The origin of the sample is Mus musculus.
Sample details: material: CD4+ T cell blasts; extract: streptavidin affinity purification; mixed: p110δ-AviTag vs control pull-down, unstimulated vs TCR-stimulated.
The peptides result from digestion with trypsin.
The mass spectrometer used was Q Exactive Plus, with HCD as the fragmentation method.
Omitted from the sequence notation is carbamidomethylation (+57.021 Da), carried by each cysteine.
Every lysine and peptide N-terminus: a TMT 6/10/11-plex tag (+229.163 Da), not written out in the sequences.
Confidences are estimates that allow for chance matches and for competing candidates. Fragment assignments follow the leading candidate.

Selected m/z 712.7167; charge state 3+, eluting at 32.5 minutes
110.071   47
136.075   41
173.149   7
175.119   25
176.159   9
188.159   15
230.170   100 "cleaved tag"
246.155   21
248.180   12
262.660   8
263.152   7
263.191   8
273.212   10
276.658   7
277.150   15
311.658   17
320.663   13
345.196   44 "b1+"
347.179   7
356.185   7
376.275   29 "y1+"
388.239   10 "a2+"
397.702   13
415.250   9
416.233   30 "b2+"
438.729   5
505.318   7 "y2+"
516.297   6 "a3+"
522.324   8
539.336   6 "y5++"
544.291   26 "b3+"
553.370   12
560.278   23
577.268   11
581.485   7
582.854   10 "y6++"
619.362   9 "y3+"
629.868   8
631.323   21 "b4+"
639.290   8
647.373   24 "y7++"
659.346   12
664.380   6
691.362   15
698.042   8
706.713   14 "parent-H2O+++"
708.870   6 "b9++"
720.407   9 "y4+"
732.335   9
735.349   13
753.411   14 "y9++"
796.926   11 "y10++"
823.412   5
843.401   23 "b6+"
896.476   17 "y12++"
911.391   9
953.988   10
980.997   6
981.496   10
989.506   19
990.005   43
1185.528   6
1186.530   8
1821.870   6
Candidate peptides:
1. DAQSPDESKTNEK (confidence 0.99)
PTMs: only the fixed ones
Elemental formula: C81[13C]12H153N20[15N]3O33
Monoisotopic mass: 2135.1315 Da
Explained intensity: 42%
Bond coverage: 11 of 12
Protein match: Sister chromatid cohesion protein PDS5 homolog A (Pds5a, Q6A026)
Residues: 1061-1073
Protein's organism: Mus musculus
Measured neutral mass: 2135.128 Da